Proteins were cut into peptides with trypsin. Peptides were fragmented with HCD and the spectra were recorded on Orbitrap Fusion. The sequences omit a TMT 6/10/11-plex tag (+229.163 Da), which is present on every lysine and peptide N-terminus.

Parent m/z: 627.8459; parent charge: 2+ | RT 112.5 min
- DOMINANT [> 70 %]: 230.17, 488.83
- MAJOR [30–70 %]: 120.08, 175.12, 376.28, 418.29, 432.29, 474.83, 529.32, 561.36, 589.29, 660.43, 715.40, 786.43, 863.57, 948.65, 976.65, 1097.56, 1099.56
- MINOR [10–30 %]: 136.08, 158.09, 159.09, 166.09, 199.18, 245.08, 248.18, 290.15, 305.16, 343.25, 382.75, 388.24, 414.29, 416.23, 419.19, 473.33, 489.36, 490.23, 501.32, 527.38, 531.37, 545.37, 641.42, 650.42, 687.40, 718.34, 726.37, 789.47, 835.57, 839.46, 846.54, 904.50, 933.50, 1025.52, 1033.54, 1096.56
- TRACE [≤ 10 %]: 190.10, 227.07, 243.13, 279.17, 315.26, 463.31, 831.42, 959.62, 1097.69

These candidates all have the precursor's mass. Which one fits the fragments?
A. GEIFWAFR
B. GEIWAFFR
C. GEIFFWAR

B, sequence GEIWAFFR. Matches (b and y ions) = 6 for A, 8 for B and 5 for C.

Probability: 0.99
Labelled peaks: 175.12 y1, 726.37 y5, 839.46 y6, 416.23 b2, 529.32 b3, 715.40 b4, 786.43 b5, 933.50 b6, 158.09 y1-NH3, 305.16 y2-NH3, 388.24 a2, 501.32 a3, 687.40 a4, 120.08 F immonium, 159.09 W immonium, 230.17 whole tag